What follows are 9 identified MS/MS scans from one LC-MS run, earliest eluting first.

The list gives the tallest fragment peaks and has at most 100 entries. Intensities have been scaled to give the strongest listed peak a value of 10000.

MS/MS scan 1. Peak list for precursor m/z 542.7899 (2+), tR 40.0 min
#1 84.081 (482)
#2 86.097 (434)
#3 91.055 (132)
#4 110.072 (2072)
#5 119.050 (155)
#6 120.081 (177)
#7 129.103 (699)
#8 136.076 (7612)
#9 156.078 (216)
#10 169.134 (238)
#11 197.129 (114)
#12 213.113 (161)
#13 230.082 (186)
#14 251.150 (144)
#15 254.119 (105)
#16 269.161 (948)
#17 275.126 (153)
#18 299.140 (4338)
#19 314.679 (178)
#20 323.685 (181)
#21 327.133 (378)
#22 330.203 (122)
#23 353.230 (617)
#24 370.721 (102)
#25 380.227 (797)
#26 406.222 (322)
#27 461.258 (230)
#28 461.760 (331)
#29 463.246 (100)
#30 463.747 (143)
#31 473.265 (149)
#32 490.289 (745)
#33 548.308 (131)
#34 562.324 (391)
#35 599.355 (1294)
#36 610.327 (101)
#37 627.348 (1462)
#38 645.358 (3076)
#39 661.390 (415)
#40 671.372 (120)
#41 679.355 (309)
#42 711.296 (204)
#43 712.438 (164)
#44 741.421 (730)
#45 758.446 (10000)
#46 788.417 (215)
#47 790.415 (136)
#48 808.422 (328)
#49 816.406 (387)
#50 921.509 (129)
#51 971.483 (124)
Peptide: YYPVRHHL
Confidence: firm
Also possible: none
Identified fragments:
86.097  imm L/I
110.072  imm H
136.076  imm Y
169.134  int(PV-28)
197.129  int(PV)
251.150  y2-18
269.161  y2
275.126  int(HH)
299.140  a2
327.133  b2
353.230  int(PVR)
406.222  y3
461.258  y7^2+
490.289  int(PVRH)
562.324  y4
627.348  int(PVRHH)
661.390  y5
679.355  b5
741.421  y6-17
758.446  y6
816.406  b6
921.509  y7

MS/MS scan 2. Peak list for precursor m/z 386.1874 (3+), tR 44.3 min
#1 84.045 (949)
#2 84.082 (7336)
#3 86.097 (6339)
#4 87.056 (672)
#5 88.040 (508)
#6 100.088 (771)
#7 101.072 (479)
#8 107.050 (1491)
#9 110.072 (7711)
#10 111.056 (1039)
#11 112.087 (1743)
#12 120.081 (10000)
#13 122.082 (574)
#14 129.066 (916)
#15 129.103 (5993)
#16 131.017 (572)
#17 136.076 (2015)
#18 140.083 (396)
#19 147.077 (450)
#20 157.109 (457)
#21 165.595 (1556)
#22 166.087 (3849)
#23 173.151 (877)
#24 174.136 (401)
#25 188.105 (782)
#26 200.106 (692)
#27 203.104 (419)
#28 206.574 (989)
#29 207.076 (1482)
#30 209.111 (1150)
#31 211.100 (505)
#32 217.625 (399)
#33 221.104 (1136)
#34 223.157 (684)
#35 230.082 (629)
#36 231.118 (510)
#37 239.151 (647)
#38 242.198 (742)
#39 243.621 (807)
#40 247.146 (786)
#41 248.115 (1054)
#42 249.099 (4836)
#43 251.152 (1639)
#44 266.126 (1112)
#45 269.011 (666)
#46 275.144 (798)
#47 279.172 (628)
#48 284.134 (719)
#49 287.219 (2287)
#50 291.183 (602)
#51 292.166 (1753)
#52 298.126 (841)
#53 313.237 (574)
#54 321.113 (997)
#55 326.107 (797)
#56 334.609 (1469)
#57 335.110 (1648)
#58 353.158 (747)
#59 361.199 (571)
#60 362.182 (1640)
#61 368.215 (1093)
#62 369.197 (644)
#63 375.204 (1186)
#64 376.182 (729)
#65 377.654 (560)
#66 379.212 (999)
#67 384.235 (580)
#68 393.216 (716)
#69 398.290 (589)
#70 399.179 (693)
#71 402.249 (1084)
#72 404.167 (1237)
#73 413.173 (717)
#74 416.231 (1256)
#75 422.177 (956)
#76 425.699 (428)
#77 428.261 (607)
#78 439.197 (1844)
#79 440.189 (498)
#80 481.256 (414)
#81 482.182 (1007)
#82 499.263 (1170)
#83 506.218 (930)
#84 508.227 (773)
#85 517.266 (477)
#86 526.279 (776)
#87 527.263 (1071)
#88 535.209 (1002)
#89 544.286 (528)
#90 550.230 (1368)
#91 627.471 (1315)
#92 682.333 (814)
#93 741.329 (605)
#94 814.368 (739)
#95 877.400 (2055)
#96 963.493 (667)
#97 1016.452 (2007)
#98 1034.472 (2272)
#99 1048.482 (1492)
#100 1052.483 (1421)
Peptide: KYM(+15.99)SSQHLF
Confidence: firm
Also possible: none
Identified fragments:
84.045  imm Q-17
84.082  imm K-17
86.097  imm L/I
101.072  imm Q
110.072  imm H
120.081  imm F
136.076  imm Y
166.087  y1
211.100  b3-18^2+
275.144  b2-17
279.172  y2
292.166  b2
298.126  b5-18^2+
353.158  int(SQH)
375.204  b3-64
379.212  int(QHL)
416.231  y3
422.177  b3-17
439.197  b3
440.189  int(SSQH)
506.218  y8-17^2+
508.227  b4-18
526.279  y4-18
527.263  y4-17
544.286  y4
741.329  b6

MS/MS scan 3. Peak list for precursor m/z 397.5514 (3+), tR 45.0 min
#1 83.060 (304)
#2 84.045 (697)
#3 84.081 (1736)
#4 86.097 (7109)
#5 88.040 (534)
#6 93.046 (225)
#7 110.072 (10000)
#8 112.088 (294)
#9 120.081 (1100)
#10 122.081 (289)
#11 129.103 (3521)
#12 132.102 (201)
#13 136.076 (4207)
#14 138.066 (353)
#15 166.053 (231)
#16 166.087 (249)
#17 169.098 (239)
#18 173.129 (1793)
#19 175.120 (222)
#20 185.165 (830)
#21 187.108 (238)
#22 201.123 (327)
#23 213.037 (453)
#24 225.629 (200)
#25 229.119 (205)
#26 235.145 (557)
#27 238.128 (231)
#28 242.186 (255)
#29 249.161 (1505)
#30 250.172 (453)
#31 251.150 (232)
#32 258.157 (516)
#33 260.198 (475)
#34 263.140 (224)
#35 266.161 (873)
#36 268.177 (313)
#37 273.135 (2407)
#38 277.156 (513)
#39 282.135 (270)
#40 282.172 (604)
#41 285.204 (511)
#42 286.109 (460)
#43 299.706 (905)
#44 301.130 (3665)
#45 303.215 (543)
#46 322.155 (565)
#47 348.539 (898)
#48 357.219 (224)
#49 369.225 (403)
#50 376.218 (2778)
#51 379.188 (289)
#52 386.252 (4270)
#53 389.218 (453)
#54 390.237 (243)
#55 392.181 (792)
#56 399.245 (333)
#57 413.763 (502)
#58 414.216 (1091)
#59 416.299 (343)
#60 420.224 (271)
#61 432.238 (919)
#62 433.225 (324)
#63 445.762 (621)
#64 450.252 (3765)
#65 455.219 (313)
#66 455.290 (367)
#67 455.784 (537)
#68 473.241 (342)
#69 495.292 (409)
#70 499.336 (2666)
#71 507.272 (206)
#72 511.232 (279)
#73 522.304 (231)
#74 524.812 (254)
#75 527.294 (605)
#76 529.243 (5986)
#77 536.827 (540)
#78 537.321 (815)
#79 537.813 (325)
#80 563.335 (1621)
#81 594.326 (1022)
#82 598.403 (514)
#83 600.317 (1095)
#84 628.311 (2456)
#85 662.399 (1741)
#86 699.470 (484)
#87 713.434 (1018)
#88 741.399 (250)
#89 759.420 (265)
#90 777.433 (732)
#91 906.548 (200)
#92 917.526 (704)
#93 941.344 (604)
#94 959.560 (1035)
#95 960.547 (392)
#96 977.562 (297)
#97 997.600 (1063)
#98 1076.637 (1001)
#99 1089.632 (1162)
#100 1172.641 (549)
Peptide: HYLDVIKRM(+15.99)
Confidence: firm
Also possible: none
Identified fragments:
84.081  imm K-17
86.097  imm L/I
88.040  imm D
110.072  imm H
112.088  imm R-17
136.076  imm Y
166.053  y1
201.123  int(LD-28)
225.629  y3^2+
229.119  int(LD)
242.186  int(IK)
249.161  int(YL-28)
250.172  y4-64^2+
258.157  y2-64
273.135  a2
277.156  int(YL)
282.172  y4^2+
285.204  int(KR)
301.130  b2
322.155  y2
357.219  y6-64^2+
376.218  precursor-64^3+
386.252  y3-64
389.218  y6^2+
392.181  int(YLD)
413.763  y7-64^2+
414.216  b3
432.238  y3-18
433.225  y3-17
445.762  y7^2+
450.252  y3
495.292  y8-64^2+
499.336  y4-64
511.232  b4-18
527.294  y8^2+
529.243  b4
563.335  y4
598.403  y5-64
600.317  a5
628.311  b5
662.399  y5
713.434  y6-64
741.399  b6
759.420  y6-18
777.433  y6

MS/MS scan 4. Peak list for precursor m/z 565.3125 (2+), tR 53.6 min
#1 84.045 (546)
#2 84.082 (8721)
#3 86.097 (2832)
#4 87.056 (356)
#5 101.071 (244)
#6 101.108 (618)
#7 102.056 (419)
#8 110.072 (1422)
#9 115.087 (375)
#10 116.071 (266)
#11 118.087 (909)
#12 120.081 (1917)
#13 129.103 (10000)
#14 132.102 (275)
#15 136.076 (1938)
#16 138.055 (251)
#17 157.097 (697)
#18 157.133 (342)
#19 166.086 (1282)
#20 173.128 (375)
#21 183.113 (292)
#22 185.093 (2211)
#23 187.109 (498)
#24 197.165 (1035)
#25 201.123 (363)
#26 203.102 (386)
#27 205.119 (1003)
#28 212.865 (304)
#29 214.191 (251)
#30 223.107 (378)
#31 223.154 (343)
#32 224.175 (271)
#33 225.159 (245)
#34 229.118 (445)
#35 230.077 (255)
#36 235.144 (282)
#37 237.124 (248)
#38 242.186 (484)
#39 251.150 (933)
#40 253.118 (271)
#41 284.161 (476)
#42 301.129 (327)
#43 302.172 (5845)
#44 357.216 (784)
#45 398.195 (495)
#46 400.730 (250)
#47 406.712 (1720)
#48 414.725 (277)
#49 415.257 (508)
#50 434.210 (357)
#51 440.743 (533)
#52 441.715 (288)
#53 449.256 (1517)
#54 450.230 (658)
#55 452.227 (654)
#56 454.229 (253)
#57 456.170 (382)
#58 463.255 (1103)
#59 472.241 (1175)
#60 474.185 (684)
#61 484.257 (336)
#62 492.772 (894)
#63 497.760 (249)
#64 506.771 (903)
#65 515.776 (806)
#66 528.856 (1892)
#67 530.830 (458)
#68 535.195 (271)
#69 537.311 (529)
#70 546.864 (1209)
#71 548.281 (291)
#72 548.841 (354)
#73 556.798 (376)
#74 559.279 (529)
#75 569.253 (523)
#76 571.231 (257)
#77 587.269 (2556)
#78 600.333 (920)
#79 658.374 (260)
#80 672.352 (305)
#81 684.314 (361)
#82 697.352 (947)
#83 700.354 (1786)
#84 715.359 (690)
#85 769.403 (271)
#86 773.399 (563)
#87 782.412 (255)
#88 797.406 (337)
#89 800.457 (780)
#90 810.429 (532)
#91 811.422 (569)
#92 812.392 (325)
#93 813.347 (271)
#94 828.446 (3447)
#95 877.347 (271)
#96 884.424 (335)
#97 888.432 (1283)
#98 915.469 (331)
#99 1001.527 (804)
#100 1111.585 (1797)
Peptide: KLDDKDLPSV
Confidence: firm
Also possible: none
Identified fragments:
84.082  imm K-17
86.097  imm L/I
101.108  a1
118.087  y1
187.109  y2-18
205.119  y2
214.191  a2
224.175  b2-18
225.159  b2-17
242.186  b2
284.161  y3-18
302.172  y3
357.216  b3
414.725  b7^2+
415.257  y4
454.229  b4-18
463.255  b8^2+
472.241  b4
474.185  int(DDKD)
497.760  b9-18^2+
506.771  b9^2+
556.798  precursor-17^2+
600.333  b5
658.374  y6
697.352  b6-18
715.359  b6
773.399  y7
800.457  a7
810.429  b7-18
811.422  b7-17
828.446  b7
888.432  y8
1001.527  y9

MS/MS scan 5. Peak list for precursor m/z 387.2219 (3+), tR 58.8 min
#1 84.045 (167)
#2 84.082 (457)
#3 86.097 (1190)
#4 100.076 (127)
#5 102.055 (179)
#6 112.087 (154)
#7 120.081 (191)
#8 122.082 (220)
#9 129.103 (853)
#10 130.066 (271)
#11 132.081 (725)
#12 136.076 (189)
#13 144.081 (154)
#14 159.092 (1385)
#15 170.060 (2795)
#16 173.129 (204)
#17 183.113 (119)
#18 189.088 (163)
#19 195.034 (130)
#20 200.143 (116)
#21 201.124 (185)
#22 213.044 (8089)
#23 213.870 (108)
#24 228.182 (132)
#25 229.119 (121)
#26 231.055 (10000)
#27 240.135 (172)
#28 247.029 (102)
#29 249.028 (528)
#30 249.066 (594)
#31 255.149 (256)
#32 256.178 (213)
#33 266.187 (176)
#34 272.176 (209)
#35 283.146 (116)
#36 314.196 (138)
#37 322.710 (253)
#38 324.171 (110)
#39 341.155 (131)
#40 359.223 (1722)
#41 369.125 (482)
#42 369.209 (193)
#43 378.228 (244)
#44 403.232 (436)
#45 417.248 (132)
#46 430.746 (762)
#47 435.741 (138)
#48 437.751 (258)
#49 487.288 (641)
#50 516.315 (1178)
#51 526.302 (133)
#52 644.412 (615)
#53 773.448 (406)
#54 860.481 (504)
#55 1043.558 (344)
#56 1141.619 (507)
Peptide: WLSEKLREV
Confidence: firm
Also possible: none
Identified fragments:
84.045  imm E-18
84.082  imm K-17
86.097  imm L/I
100.076  y1-18
102.055  imm E
112.087  imm R-17
159.092  imm W
229.119  y2-18
272.176  a2
314.196  y5-17^2+
322.710  y5^2+
378.228  y6-18^2+
403.232  y3
430.746  y7^2+
487.288  y8^2+
516.315  y4
644.412  y5
773.448  y6
860.481  y7

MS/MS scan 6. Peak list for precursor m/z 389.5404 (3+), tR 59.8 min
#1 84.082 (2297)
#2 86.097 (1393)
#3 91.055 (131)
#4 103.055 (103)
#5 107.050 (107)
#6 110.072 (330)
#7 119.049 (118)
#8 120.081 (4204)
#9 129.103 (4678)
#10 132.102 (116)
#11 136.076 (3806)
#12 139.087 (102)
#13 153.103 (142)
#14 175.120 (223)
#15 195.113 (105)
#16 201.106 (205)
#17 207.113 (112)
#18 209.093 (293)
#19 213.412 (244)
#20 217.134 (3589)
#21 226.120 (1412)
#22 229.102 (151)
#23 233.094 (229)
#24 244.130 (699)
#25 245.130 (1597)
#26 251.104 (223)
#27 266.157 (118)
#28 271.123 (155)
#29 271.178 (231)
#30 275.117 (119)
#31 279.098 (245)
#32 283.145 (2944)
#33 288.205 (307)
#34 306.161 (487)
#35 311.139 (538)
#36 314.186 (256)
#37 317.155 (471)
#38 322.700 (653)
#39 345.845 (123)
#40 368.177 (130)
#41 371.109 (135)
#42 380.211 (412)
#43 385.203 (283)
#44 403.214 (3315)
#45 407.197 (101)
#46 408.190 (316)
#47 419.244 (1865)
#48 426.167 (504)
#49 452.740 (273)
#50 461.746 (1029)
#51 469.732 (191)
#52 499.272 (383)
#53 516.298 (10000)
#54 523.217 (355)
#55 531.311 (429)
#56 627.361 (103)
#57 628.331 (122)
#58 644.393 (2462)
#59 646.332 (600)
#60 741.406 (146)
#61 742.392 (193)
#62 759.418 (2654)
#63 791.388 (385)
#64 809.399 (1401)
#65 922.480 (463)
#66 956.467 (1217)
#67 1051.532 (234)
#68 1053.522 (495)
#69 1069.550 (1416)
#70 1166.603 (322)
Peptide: PFYDKPMRI
Confidence: firm
Also possible: none
Identified fragments:
84.082  imm K-17
86.097  imm L/I
120.081  imm F
132.102  y1
136.076  imm Y
201.106  int(PM-28)
217.134  a2
229.102  int(PM)
244.130  int(DK)
245.130  b2
251.104  int(YD-28)
271.178  y2-17
279.098  int(YD)
283.145  int(FY-28)
288.205  y2
311.139  int(FY)
314.186  y5-17^2+
317.155  b5-18^2+
322.700  y5^2+
380.211  y6^2+
385.203  int(PMR)
408.190  b3
419.244  y3
426.167  int(FYD)
452.740  y7-18^2+
461.746  y7^2+
499.272  y4-17
516.298  y4
523.217  b4
627.361  y5-17
644.393  y5
741.406  y6-18
742.392  y6-17
759.418  y6
922.480  y7
1051.532  y8-18
1069.550  y8
1166.603  precursor

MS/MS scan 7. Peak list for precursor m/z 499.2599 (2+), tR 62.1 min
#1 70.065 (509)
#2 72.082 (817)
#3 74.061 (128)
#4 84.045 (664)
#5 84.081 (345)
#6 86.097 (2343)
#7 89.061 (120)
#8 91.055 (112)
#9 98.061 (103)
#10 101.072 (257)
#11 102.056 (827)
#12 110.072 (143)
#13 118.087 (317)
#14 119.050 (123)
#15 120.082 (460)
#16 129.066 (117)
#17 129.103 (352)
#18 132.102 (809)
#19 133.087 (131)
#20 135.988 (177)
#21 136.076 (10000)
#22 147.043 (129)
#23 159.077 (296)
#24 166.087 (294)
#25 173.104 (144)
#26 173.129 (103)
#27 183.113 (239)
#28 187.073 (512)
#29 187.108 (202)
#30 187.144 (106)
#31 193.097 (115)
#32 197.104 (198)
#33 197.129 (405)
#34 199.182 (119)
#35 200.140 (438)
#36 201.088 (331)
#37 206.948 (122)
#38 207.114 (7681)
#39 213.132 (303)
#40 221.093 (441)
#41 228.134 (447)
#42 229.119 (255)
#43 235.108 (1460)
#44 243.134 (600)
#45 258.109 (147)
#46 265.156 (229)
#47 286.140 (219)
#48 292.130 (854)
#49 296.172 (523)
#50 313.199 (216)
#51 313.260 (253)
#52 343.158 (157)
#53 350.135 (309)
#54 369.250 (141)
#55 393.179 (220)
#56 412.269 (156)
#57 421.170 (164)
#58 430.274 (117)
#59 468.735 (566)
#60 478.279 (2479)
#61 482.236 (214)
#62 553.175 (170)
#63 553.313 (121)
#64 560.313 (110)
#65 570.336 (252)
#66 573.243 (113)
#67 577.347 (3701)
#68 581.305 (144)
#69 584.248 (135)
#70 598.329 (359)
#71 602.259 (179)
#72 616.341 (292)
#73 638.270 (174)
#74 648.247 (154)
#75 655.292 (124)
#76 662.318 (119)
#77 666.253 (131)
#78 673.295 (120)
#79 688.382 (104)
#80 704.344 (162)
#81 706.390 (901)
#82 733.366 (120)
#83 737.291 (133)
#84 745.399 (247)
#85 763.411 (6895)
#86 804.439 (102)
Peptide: AYGEVGRVF
Confidence: firm
Also possible: none
Identified fragments:
72.082  imm V
84.045  imm E-18
102.056  imm E
120.082  imm F
136.076  imm Y
159.077  int(GE-28)
166.087  y1
187.073  int(GE)
193.097  int(YG-28)
207.114  a2
221.093  int(YG)
229.119  int(EV)
235.108  b2
265.156  y2
286.140  int(GEV)
292.130  b3
313.199  int(VGR)
350.135  int(YGE)
393.179  a4
412.269  int(VGRV)
421.170  b4
478.279  y4
577.347  y5
688.382  y6-18
706.390  y6
733.366  b7
745.399  y7-18
763.411  y7

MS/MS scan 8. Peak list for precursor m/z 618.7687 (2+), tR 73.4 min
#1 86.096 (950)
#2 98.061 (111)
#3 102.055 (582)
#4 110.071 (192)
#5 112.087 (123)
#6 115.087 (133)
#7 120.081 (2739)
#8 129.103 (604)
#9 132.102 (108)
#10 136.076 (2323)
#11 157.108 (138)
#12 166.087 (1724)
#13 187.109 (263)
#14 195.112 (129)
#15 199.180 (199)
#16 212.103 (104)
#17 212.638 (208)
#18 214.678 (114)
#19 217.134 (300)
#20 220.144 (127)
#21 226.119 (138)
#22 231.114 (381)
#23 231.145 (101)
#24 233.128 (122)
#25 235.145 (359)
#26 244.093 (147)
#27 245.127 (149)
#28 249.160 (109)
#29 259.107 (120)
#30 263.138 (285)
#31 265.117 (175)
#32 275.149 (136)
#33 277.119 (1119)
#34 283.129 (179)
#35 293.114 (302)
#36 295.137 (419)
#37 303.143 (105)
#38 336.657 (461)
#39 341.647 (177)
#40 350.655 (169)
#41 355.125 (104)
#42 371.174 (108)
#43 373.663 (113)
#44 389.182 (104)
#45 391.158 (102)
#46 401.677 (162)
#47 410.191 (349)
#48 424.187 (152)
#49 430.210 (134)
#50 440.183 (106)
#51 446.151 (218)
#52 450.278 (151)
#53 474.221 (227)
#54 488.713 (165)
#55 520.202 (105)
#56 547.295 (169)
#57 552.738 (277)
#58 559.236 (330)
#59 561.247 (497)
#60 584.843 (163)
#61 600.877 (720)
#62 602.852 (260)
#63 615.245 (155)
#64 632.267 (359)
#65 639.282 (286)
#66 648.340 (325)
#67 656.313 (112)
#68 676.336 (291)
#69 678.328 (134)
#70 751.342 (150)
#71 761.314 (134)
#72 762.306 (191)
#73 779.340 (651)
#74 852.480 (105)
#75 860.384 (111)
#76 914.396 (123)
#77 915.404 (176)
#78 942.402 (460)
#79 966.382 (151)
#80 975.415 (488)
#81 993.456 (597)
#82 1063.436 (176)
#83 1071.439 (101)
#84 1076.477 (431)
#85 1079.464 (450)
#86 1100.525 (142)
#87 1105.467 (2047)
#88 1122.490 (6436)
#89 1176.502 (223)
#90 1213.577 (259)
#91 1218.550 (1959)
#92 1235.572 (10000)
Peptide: KMENEFYEF
Confidence: firm
Also possible: none
Identified fragments:
102.055  imm E
120.081  imm F
136.076  imm Y
166.087  y1
277.119  y2-18
371.174  b3-18
389.182  b3
391.158  int(NEF)
440.183  y3-18
520.202  int(ENEF)
615.245  b5-17
632.267  b5
751.342  a6
761.314  b6-18
762.306  b6-17
779.340  b6
942.402  b7
1071.439  b8

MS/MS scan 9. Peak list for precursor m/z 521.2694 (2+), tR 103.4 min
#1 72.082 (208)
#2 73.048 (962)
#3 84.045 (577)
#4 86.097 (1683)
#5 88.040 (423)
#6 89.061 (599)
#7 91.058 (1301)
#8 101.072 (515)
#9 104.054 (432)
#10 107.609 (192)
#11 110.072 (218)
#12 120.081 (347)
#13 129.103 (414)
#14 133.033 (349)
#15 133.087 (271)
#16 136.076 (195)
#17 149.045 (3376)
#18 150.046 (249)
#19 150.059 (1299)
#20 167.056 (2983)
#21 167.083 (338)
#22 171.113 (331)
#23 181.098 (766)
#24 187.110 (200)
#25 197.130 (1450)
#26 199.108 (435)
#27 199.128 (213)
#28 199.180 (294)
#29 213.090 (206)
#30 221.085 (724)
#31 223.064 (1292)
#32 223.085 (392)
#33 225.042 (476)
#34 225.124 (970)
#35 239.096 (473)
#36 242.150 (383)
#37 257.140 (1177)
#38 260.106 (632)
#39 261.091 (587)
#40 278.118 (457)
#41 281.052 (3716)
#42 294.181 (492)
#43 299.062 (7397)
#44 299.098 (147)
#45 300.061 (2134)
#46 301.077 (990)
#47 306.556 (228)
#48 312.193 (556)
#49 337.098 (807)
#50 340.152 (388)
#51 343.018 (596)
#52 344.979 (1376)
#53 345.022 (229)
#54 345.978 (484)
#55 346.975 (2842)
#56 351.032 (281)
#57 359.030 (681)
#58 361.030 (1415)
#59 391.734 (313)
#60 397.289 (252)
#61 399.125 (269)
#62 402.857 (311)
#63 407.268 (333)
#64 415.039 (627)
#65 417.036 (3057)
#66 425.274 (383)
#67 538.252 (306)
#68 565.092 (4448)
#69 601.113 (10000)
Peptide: (-17.03)-QLDPTLLQM
Confidence: good
Also possible: none
Identified fragments:
84.045  a1
86.097  imm L/I
88.040  imm D
101.072  imm Q
104.054  imm M
150.059  y1
197.130  a2
225.124  b2
260.106  y2-18
261.091  y2-17
278.118  y2
340.152  b3
538.252  b5

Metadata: Taxonomy: Homo sapiens. The sample: extract: MHC class I immunoprecipitated peptides. Measurement was carried out with no protease digestion. What were the spectra measured on? orbitrap.